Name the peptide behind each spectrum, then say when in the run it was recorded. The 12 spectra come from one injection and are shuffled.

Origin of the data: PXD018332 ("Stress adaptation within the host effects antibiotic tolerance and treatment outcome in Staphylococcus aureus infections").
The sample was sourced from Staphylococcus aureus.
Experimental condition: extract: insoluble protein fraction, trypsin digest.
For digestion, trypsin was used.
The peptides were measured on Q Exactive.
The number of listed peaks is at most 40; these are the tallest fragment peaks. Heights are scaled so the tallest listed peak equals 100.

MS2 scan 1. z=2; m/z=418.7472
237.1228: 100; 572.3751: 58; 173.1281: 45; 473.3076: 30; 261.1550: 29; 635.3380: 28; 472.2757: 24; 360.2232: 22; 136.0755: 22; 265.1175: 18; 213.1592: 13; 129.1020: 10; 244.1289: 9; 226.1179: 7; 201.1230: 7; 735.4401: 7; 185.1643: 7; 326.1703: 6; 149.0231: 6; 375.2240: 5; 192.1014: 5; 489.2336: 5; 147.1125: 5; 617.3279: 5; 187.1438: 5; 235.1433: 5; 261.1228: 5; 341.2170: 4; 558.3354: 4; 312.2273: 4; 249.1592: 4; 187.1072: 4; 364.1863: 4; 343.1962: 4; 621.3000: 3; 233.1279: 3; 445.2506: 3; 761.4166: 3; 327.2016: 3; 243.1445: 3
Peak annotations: 147.1125 is y(1); 261.1550 is y(2); 360.2232 is y(3); 473.3076 is y(4); 572.3751 is y(5); 735.4401 is y(6); 265.1175 is b(2); 364.1863 is b(3); 129.1020 is y(1)-18; 243.1445 is y(2)-18; 244.1289 is y(2)-17; 343.1962 is y(3)-17; 237.1228 is a(2); 185.1643 is internal VL-28; 213.1592 is internal VL; 312.2273 is internal VLV; 327.2016 is internal LVN; 136.0755 is Imm-Y
Candidate: TYVLVNK (99%)
Elution time: 28.8 minutes

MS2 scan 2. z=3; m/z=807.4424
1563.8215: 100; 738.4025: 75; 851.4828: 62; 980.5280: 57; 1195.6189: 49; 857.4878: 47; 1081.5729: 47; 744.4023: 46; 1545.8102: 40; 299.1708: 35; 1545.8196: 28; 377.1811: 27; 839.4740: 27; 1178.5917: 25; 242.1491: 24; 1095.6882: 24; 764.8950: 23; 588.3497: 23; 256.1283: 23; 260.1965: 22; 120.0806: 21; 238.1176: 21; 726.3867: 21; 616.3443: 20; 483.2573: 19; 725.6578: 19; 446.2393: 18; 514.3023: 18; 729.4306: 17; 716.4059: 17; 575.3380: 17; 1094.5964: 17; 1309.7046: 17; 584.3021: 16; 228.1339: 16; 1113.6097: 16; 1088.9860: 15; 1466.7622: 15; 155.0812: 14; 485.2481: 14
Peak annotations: 260.1965 is y(2); 575.3380 is y(5); 738.4025 is y(6); 851.4828 is y(7); 980.5280 is y(8); 1081.5729 is y(9); 1195.6189 is y(10); 1466.7622 is y(13); 1563.8215 is y(14); 242.1491 is b(2); 299.1708 is b(3); 744.4023 is b(8); 857.4878 is b(9); 1178.5917 is y(10)-17; 1545.8196 is y(14)-18; 726.3867 is b(8)-18; 839.4740 is b(9)-18; 1094.5964 is b(12)-18; 716.4059 is a(8); 155.0812 is internal PG; 228.1339 is internal LN; 238.1176 is internal PGT-18; 256.1283 is internal PGT; 483.2573 is internal PGTLN; 584.3021 is internal PGTLNT; 120.0806 is Imm-F
Candidate: LQGLGAGFIPGTLNTEIYDSIIK (99%)
Elution time: 85.7 minutes

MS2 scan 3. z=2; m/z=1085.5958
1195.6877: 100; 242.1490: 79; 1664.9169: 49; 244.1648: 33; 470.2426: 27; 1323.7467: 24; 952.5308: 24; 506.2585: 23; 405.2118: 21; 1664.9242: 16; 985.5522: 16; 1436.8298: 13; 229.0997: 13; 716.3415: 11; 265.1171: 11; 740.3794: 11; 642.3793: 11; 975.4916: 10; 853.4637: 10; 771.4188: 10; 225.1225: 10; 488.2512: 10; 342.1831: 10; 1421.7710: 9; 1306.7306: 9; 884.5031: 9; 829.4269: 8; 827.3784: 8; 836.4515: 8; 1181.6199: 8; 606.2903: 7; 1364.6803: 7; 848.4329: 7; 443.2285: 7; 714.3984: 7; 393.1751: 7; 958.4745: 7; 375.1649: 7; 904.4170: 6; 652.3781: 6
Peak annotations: 244.1648 is y(2); 642.3793 is y(6); 771.4188 is y(7); 884.5031 is y(8); 985.5522 is y(9); 1195.6877 is y(11); 1323.7467 is y(12); 1436.8298 is y(13); 1664.9242 is y(15); 242.1490 is b(2); 405.2118 is b(3); 506.2585 is b(4); 975.4916 is b(8); 1306.7306 is y(12)-17; 225.1225 is b(2)-17; 488.2512 is b(4)-18; 716.3415 is b(6)-18; 829.4269 is b(7)-18; 958.4745 is b(8)-17; 229.0997 is internal PM; 265.1171 is internal YT; 342.1831 is internal PML; 375.1649 is internal QYT-18; 393.1751 is internal QYT; 443.2285 is internal TPML; 470.2426 is internal PMLQ
Candidate: IQYTPMLQPITIEGELVPK (99%)
Elution time: 77.2 minutes

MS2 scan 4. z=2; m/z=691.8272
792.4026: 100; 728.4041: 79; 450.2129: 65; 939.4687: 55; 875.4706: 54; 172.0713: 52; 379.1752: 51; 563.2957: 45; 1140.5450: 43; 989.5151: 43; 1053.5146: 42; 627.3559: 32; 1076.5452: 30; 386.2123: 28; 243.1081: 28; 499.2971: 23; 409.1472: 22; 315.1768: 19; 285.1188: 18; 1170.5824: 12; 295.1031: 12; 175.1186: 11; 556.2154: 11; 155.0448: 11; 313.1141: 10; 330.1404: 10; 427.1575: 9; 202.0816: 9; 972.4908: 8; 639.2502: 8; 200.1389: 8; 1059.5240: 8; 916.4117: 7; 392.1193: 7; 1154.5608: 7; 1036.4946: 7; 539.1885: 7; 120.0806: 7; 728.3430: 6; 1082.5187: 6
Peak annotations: 175.1186 is y(1); 379.1752 is y(3); 450.2129 is y(4); 563.2957 is y(5); 792.4026 is y(7); 939.4687 is y(8); 1053.5146 is y(9); 1140.5450 is y(10); 172.0713 is b(2); 243.1081 is b(3); 330.1404 is b(4); 315.1768 is y(3)-64; 386.2123 is y(4)-64; 499.2971 is y(5)-64; 627.3559 is y(6)-64; 728.4041 is y(7)-64; 875.4706 is y(8)-64; 989.5151 is y(9)-64; 1036.4946 is y(9)-17; 1076.5452 is y(10)-64; 155.0448 is b(2)-17; 313.1141 is b(4)-17; 427.1575 is b(5)-17; 916.4117 is b(9)-17; 202.0816 is internal SN; 120.0806 is Imm-F
Candidate: GNASNFTQLAGM[Oxidation]R (99%)
Elution time: 35.7 minutes

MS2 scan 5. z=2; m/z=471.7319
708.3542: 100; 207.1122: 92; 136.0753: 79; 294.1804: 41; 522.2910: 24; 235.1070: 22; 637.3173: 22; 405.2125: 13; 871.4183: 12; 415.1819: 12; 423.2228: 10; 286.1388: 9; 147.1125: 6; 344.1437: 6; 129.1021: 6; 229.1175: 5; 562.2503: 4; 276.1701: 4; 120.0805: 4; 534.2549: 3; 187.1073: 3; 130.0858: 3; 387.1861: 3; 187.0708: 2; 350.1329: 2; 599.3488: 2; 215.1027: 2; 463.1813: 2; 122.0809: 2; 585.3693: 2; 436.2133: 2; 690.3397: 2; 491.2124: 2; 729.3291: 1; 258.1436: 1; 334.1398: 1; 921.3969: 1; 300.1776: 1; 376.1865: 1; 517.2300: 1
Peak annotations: 147.1125 is y(1); 294.1804 is y(2); 423.2228 is y(3); 522.2910 is y(4); 637.3173 is y(5); 708.3542 is y(6); 871.4183 is y(7); 436.2133 is y(7)(2+); 235.1070 is b(2); 129.1021 is y(1)-18; 130.0858 is y(1)-17; 276.1701 is y(2)-18; 405.2125 is y(3)-18; 690.3397 is y(6)-18; 207.1122 is a(2); 187.0708 is internal AD; 187.1073 is internal DV-28; 215.1027 is internal DV; 229.1175 is internal VE; 286.1388 is internal ADV; 344.1437 is internal DVE; 350.1329 is internal YAD; 376.1865 is internal VEF; 415.1819 is internal ADVE; 491.2124 is internal DVEF; 120.0805 is Imm-F; 136.0753 is Imm-Y
Candidate: AYADVEFK (99%)
Elution time: 34.7 minutes

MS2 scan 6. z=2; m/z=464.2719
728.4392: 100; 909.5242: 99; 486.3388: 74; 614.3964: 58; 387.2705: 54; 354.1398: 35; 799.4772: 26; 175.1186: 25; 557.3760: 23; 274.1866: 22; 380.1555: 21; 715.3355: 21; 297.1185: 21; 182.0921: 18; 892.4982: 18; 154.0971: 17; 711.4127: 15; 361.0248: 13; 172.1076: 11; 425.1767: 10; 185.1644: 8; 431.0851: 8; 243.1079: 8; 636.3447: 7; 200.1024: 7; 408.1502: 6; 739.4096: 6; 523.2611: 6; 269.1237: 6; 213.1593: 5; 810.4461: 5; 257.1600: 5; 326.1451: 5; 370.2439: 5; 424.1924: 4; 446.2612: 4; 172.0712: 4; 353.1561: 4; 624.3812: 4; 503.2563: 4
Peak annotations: 175.1186 is y(1); 274.1866 is y(2); 387.2705 is y(3); 486.3388 is y(4); 557.3760 is y(5); 614.3964 is y(6); 728.4392 is y(7); 799.4772 is y(8); 200.1024 is b(2); 257.1600 is y(2)-17; 370.2439 is y(3)-17; 711.4127 is y(7)-17; 182.0921 is b(2)-18; 297.1185 is b(3)-17; 353.1561 is b(4)-18; 354.1398 is b(4)-17; 424.1924 is b(5)-18; 425.1767 is b(5)-17; 523.2611 is b(6)-18; 636.3447 is b(7)-18; 172.1076 is a(2); 172.0712 is internal NG; 185.1644 is internal VL-28; 213.1593 is internal VL; 243.1079 is internal ANG
Candidate: QANGAVLVR (99%)
Elution time: 23.9 minutes

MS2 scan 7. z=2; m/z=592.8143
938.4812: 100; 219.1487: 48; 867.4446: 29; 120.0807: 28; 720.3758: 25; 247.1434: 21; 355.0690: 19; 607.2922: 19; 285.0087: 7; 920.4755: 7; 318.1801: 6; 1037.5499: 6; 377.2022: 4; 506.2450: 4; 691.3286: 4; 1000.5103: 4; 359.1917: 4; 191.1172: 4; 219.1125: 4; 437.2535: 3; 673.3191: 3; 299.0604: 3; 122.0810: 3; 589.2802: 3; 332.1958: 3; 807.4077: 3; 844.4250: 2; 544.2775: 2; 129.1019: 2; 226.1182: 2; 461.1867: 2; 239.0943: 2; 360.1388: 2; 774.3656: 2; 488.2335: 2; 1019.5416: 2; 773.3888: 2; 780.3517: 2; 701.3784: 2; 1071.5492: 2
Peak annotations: 377.2022 is y(3); 506.2450 is y(4); 607.2922 is y(5); 720.3758 is y(6); 867.4446 is y(7); 938.4812 is y(8); 1037.5499 is y(9); 247.1434 is b(2); 318.1801 is b(3); 129.1019 is y(1)-18; 359.1917 is y(3)-18; 488.2335 is y(4)-18; 589.2802 is y(5)-18; 920.4755 is y(8)-18; 1019.5416 is y(9)-18; 219.1487 is a(2); 191.1172 is internal AF-28; 219.1125 is internal AF; 332.1958 is internal AFL; 360.1388 is internal TEE; 461.1867 is internal TEET; 120.0807 is Imm-F
Candidate: FVAFLTEETK (99%)
Elution time: 54.8 minutes

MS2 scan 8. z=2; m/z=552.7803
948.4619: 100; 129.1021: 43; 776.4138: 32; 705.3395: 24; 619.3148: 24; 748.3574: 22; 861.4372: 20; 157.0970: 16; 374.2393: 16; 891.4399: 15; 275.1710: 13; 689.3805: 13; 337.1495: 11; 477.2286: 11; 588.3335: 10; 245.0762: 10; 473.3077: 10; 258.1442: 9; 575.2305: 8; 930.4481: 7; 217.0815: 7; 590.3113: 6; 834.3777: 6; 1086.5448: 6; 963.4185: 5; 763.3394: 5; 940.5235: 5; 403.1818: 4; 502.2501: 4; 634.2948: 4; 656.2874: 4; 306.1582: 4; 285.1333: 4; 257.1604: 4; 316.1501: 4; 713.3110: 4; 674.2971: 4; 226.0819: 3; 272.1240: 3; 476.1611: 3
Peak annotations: 275.1710 is y(2); 374.2393 is y(3); 473.3077 is y(4); 588.3335 is y(5); 689.3805 is y(6); 776.4138 is y(7); 891.4399 is y(8); 948.4619 is y(9); 157.0970 is b(2); 257.1604 is y(2)-18; 258.1442 is y(2)-17; 930.4481 is y(9)-18; 713.3110 is b(8)-18; 129.1021 is a(2); 217.0815 is internal TD; 272.1240 is internal VGD; 316.1501 is internal TDV; 403.1818 is internal STDV
Candidate: GVGDSTDVVQK (99%)
Elution time: 20.4 minutes

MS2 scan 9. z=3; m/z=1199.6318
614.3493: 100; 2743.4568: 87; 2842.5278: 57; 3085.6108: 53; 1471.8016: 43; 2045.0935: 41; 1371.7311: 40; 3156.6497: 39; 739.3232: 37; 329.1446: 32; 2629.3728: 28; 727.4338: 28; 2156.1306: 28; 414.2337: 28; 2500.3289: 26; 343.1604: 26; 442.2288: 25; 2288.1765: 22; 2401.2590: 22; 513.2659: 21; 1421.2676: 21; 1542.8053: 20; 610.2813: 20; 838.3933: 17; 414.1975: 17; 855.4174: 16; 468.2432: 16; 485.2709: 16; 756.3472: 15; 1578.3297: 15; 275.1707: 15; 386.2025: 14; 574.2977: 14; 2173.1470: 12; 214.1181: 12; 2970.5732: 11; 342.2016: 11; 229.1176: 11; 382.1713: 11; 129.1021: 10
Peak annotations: 275.1707 is y(2); 614.3493 is y(5); 727.4338 is y(6); 1471.8016 is y(12); 2045.0935 is y(17); 2173.1470 is y(18); 2288.1765 is y(19); 2401.2590 is y(20); 2500.3289 is y(21); 2629.3728 is y(22); 1371.7311 is y(23)(2+); 1421.2676 is y(24)(2+); 2970.5732 is y(25); 1542.8053 is y(26)(2+); 1578.3297 is y(27)(2+); 214.1181 is b(3); 329.1446 is b(4); 442.2288 is b(5); 513.2659 is b(6); 756.3472 is b(8); 855.4174 is b(9); 129.1021 is y(1)-18; 386.2025 is y(3)-18; 2156.1306 is y(18)-17; 610.2813 is b(7)-17; 739.3232 is b(8)-17; 838.3933 is b(9)-17; 414.2337 is a(5); 485.2709 is a(6); 229.1176 is internal DL; 342.2016 is internal EVL; 343.1604 is internal NEV; 414.1975 is internal DLAN; 468.2432 is internal PLEQ; 574.2977 is internal PNSFK
Candidate: GGVDLANEVLEVIDQPNSFKPLYELELPLEQK (99%)
Elution time: 100.1 minutes

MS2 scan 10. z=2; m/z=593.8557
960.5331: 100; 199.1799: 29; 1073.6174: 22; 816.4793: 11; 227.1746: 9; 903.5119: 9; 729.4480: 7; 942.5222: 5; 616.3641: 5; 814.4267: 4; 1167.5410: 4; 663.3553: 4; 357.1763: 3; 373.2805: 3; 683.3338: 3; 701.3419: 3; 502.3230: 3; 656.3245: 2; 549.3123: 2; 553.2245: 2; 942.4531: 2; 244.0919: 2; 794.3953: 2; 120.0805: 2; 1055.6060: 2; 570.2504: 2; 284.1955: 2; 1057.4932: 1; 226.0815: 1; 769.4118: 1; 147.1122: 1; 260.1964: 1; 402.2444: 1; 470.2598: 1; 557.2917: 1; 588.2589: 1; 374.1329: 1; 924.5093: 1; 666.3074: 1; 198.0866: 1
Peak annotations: 147.1122 is y(1); 260.1964 is y(2); 373.2805 is y(3); 502.3230 is y(4); 616.3641 is y(5); 729.4480 is y(6); 816.4793 is y(7); 903.5119 is y(8); 960.5331 is y(9); 1073.6174 is y(10); 227.1746 is b(2); 284.1955 is b(3); 814.4267 is b(8); 942.5222 is y(9)-18; 1055.6060 is y(10)-18; 199.1799 is a(2); 226.0815 is internal NE-18; 244.0919 is internal NE; 357.1763 is internal LNE; 470.2598 is internal LNEL
Candidate: ILGSSLNELLK (99%)
Elution time: 61.5 minutes

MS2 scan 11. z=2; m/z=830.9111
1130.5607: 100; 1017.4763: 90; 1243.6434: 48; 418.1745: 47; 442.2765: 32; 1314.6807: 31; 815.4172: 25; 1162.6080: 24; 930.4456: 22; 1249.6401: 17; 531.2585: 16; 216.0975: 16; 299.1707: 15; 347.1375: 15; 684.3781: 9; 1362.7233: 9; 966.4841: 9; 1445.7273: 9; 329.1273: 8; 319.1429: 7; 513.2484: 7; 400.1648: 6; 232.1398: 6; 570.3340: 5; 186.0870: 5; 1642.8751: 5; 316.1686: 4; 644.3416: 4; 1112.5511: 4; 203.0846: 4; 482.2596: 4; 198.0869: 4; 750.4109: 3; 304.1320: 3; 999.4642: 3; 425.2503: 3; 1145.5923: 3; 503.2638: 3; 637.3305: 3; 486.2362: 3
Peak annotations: 232.1398 is y(2); 442.2765 is y(4); 570.3340 is y(5); 684.3781 is y(6); 815.4172 is y(7); 930.4456 is y(8); 1017.4763 is y(9); 1130.5607 is y(10); 1243.6434 is y(11); 1314.6807 is y(12); 1445.7273 is y(13); 216.0975 is b(2); 347.1375 is b(3); 418.1745 is b(4); 531.2585 is b(5); 644.3416 is b(6); 425.2503 is y(4)-17; 999.4642 is y(9)-18; 1112.5511 is y(10)-18; 198.0869 is b(2)-18; 329.1273 is b(3)-18; 400.1648 is b(4)-18; 513.2484 is b(5)-18; 319.1429 is a(3); 503.2638 is a(5); 203.0846 is internal MA; 304.1320 is internal TMA; 316.1686 is internal MAI
Candidate: NTMAIISDMNQPLGR (99%)
Elution time: 57.5 minutes

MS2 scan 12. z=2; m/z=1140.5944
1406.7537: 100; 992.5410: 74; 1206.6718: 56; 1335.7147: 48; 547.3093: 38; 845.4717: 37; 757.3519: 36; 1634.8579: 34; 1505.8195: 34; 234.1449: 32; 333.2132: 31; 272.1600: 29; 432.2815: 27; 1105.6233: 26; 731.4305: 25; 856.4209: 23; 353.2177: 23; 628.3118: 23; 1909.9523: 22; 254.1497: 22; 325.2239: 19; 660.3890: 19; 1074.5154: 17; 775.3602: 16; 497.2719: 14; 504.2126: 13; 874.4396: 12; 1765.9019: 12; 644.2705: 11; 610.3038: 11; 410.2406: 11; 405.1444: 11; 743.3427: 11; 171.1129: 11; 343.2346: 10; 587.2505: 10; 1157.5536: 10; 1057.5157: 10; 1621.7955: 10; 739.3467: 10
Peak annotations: 234.1449 is y(2); 333.2132 is y(3); 432.2815 is y(4); 547.3093 is y(5); 660.3890 is y(6); 731.4305 is y(7); 845.4717 is y(8); 992.5410 is y(9); 1105.6233 is y(10); 1206.6718 is y(11); 1335.7147 is y(12); 1406.7537 is y(13); 1505.8195 is y(14); 1634.8579 is y(15); 1765.9019 is y(16); 1909.9523 is y(18); 171.1129 is b(2); 272.1600 is b(3); 775.3602 is b(8); 874.4396 is b(9); 1074.5154 is b(11); 254.1497 is b(3)-18; 353.2177 is b(4)-18; 410.2406 is b(5)-18; 497.2719 is b(6)-18; 628.3118 is b(7)-18; 757.3519 is b(8)-18; 856.4209 is b(9)-18; 1157.5536 is b(12)-18; 405.1444 is internal GSME
Candidate: IGTVGSMEVAETIFNALDVVSK (99%)
Elution time: 100.5 minutes